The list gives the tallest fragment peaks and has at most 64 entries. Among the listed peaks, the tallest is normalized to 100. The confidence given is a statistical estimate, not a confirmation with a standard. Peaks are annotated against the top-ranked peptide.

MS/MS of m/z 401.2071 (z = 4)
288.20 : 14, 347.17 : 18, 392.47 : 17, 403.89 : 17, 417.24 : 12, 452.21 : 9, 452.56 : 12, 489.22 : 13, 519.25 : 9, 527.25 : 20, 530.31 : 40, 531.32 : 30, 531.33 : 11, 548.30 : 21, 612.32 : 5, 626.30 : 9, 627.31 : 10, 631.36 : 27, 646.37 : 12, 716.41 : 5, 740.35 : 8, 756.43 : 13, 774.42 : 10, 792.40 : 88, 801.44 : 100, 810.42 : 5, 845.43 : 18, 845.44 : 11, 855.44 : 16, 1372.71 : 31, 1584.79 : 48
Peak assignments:
288.20  y2
527.25  b9-H2O++
531.32  y4
548.30  y9++
740.35  b6-NH3
774.42  y6
845.44  y7
1372.71  y11
Best candidate: QTYNHLAQDDKIR [very strong]
Calculated monoisotopic mass: 1600.7958 Da | Precursor error: +2.2 ppm | Observed mass: 1600.799 Da

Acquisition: Sample species: Xenopus laevis. Conditions of this sample: material: chromatin immunoprecipitate from sperm nuclei replicated in egg extract; extract: formaldehyde cross-linked chromatin immunoprecipitation, in-gel tryptic digest. The sample was digested using trypsin. The mass spectrometer was TripleTOF 4600.